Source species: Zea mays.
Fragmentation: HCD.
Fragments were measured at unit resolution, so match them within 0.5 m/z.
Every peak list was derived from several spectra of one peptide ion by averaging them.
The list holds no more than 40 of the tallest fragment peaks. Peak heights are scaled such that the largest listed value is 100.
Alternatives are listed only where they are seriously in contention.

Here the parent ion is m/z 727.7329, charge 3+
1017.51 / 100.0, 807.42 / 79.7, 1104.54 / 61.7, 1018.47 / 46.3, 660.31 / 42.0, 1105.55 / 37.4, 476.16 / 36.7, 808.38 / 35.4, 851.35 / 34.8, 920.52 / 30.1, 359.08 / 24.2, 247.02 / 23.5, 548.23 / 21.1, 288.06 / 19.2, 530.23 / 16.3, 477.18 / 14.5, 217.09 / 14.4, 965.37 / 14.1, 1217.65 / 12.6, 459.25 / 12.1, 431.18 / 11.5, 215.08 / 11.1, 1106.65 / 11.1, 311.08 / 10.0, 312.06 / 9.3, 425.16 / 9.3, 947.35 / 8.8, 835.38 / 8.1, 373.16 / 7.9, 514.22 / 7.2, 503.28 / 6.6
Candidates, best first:
1) FVNDVFEIISPLFLSEALK: 99%
Modifications: none; Monoisotopic mass: 2180.1769 Da; Explained intensity: 71%; Cleavages seen: 9 of 18; Residues the ladder does not order: F1-V2, N3-D4, F6-E7, S10-P11, L14-K19
Ion assignments: b2 (247.02) | b5^2 (288.06) | b4 (476.16) | b4 iso1 (477.18) | y5-17 or b9-18^2 (530.23) | y6 (660.31) | y7 (807.42) | y7 iso1 (808.38) | b7 (851.35) | y8 (920.52) | b8-17 (947.35) | y9 or y18^2 (1017.51) | y10 (1104.54) | y10 iso1 (1105.55) | y11 (1217.65)